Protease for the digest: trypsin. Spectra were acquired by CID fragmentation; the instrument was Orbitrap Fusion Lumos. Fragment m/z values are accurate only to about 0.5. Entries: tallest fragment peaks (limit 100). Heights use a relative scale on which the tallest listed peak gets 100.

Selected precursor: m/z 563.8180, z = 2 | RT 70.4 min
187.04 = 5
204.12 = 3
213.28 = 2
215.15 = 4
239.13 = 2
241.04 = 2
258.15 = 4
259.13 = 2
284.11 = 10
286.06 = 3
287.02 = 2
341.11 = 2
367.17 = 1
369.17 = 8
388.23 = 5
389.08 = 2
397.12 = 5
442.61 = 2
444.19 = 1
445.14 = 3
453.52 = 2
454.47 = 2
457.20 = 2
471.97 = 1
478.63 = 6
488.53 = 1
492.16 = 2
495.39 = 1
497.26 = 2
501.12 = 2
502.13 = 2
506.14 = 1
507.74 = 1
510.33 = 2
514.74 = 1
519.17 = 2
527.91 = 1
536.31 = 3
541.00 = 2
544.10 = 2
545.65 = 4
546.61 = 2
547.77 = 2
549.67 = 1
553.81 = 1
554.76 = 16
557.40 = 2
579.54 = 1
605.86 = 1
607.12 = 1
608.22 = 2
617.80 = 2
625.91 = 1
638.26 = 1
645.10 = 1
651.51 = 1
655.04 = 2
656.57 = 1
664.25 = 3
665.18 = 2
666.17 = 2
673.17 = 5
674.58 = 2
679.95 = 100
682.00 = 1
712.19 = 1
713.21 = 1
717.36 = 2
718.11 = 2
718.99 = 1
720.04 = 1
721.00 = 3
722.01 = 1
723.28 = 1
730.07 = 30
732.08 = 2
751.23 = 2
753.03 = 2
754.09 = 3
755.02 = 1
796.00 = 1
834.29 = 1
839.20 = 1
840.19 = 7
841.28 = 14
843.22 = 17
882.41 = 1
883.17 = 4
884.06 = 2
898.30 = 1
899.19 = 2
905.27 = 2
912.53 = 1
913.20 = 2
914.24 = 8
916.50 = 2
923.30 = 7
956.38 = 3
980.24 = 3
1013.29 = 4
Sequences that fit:
1. IGIIGC[Nethylmaleimide]GGIAK, 99%
Calculated mass: 1125.6216 Da
Intensity explained: 29%
Cleavages seen: 8 of 10
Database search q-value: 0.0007
Peak assignments: 388.23 is y4+, 445.14 is y5+, 673.17 is y6+, 730.07 is y7+, 843.22 is y8+, 956.38 is y9+, 478.63 is y9++, 1013.29 is y10+, 284.11 is b3+, 397.12 is b4+, 980.24 is b10+, 664.25 is b6-H2O+, 369.17 is a4+, 554.76 is parent-H2O++, 389.08 is y4+ iso1